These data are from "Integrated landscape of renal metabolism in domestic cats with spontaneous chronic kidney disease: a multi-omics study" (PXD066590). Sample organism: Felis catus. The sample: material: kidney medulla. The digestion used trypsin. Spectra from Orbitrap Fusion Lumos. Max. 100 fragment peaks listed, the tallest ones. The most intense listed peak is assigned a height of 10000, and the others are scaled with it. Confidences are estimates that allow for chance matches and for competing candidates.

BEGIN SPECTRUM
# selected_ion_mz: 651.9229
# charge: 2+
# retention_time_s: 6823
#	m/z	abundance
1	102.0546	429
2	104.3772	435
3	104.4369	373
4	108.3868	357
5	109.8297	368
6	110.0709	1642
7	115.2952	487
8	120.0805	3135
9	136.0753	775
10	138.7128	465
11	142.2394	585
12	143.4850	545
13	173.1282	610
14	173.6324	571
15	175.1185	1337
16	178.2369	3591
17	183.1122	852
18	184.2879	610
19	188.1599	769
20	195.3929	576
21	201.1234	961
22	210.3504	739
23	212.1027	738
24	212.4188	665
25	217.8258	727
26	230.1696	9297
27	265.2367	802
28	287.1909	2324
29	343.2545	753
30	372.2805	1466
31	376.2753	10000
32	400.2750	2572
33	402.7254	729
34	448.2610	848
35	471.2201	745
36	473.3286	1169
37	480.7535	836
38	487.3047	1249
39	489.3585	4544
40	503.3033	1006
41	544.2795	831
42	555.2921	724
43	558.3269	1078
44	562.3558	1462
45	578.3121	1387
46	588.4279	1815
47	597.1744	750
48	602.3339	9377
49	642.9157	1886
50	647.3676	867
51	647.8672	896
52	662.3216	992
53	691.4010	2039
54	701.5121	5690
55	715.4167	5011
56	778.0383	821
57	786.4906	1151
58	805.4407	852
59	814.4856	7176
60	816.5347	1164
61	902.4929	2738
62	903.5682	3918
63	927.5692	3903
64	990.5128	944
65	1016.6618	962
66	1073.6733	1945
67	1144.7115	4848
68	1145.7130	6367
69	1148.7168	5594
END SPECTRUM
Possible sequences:
- [TMT6plex]-GISDLVLK[TMT6plex]: 99%
Modifications: a TMT 6/10/11-plex tag on the N-terminus and a TMT 6/10/11-plex tag on K8; Error: -0.9 ppm; Share of listed intensity explained: 55%; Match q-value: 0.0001; Source protein: ATP binding cassette subfamily D member 3 (ABCD3, A0ABI7Y4W8); Location: 551-558; Species: Felis catus; Measured neutral mass: 1301.831 Da; Order not fixed by the main ion series: none
What each peak is:
- 173.1282: internal IS-CO
- 183.1122: internal IS-H2O
- 201.1234: internal IS
- 230.1696: whole tag
- 287.1909: b1
- 372.2805: a2
- 376.2753: y1
- 400.2750: b2
- 487.3047: b3
- 489.3585: y2
- 588.4279: y3
- 602.3339: b4
- 642.9157: parent-H2O^2+
- 701.5121: y4
- 715.4167: b5
- 786.4906: a6
- 814.4856: b6
- 816.5347: y5
- 903.5682: y6
- 927.5692: b7
- 1016.6618: y7